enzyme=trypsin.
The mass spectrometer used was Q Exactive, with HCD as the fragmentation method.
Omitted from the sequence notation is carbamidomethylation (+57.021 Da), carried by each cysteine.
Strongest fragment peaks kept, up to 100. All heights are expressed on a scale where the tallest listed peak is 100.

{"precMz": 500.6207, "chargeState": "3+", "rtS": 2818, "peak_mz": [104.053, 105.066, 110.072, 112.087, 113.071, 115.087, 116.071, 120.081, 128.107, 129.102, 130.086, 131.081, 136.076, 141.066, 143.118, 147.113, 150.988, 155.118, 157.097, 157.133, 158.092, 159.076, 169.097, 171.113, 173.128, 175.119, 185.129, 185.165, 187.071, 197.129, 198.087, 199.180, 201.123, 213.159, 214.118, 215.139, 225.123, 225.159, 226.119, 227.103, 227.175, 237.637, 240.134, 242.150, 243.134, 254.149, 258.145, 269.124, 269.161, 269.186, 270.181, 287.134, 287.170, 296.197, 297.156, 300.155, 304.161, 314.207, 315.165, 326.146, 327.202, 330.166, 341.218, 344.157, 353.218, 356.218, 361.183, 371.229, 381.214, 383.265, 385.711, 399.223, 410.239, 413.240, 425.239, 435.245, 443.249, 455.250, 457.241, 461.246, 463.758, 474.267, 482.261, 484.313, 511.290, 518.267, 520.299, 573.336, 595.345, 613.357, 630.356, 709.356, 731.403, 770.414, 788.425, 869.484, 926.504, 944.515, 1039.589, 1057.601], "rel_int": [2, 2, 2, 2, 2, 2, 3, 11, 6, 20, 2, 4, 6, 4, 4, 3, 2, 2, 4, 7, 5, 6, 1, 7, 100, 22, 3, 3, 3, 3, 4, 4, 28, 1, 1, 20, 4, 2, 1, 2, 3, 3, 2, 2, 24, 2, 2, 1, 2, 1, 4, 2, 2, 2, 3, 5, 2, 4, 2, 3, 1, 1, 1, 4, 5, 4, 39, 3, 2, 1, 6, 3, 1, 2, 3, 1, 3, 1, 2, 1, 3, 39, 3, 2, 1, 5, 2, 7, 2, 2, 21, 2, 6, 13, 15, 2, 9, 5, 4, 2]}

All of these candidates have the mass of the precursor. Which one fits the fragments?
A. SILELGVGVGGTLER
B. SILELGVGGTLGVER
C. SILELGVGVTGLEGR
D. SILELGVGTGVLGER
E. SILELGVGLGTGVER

D.

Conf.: high, 99%
Peak assignments: R-NH3 immonium (112.087); GV-CO internal (129.102); GT-CO internal (131.081); GT-H2O internal (141.066); LG-CO internal (143.118); GV internal (157.097); y1-NH3 (158.092); GT internal (159.076); LG internal (171.113); a2 (173.128); y1 (175.119); VL-CO internal (185.165); GE internal (187.071); IL-CO internal (199.180); b2 (201.123); VL internal (213.159); GVG internal (214.118); LE-CO internal (215.139); LE-H2O internal (225.123); IL internal (227.175); y4 2+ (237.637); VGT-H2O internal (240.134); LE internal (243.134); VGT internal (258.145); LGV internal (270.181); y2-NH3 (287.134); y5 2+ (287.170); b3-H2O (296.197); ELG internal (300.155); y2 (304.161); b3 (314.207); GVGT internal (315.165); LGVG internal (327.202); y3-NH3 (344.157); ILE internal (356.218); y3 (361.183); TGVL internal (371.229); y8-H2O 2+ (385.711); ELGV internal (399.223); LELG internal (413.240); b4-H2O (425.239); y9-H2O 2+ (435.245); b4 (443.249); y4-NH3 (457.241); y10-H2O 2+ (463.758); y4 (474.267); y11-H2O 2+ (520.299); y5 (573.336); b6-H2O (595.345); b6 (613.357); y6 (630.356); y7 (731.403); y8-H2O (770.414); y8 (788.425); y9-H2O (869.484); y10-H2O (926.504); y10 (944.515); y11-H2O (1039.589); y11 (1057.601)